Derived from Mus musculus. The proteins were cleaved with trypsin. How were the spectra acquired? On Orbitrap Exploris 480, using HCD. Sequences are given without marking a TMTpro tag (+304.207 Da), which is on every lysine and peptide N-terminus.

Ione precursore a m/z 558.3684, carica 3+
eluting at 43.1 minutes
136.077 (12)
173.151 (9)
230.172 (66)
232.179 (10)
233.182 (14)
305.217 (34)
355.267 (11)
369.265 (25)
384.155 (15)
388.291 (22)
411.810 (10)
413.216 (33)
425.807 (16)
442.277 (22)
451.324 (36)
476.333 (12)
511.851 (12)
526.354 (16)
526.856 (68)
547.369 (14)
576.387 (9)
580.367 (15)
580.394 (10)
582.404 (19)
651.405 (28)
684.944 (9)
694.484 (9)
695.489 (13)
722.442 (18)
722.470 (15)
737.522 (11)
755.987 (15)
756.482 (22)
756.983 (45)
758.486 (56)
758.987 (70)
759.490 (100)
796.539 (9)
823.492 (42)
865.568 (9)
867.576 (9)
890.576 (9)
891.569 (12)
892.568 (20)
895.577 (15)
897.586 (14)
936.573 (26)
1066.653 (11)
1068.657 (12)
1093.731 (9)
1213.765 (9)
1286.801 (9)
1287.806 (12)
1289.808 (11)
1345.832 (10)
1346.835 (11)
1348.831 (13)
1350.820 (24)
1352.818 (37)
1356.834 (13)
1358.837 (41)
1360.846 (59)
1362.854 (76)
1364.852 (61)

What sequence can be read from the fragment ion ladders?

Taking the precursor at m/z 558.3684 with its charge of 3+, we get a neutral mass of 1672.083 Da.

y ladder, starting at 19.018 for water plus a proton, read from the C-terminus:
y1 451.324: +432.306 = K(+304.21)
y2 580.367: +129.043 = E
y3 651.405: +71.038 = A
y4 722.442: +71.037 = A
y5 823.492: +101.050 = T
y6 936.573: +113.081 = L/I
Delta mass, final y ion to intact peptide (MH+): 736.52 = K(+304.21) with the terminal +304.21

From a start of one proton (1.007), the b ions read from the N-terminal end:
b1 737.522: +736.515 = K(+304.21) with the terminal +304.21
b? 1093.731: +356.209 = a gap, left open
Beyond the last b ion, up to the whole peptide (MH+, less water): 561.35 = maybe E + K(+304.21); order not shown

The matched peptide reads KITAAEK and has a calculated mass of 1672.070 Da. Caveat: nothing in these steps tells L from I.

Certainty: 99%
Peak assignments:
mz,ion
451.32,y1 +K
580.37,y2 +E
651.41,y3 +A
722.44,y4 +A
823.49,y5 +T
936.57,y6 +I
737.52,b1 +K
369.27,b1(2+)
425.81,b2(2+) +I
476.33,b3(2+) +T
511.85,b4(2+) +A
1093.73,b5 +A
547.37,b5(2+)
305.22,cleaved tag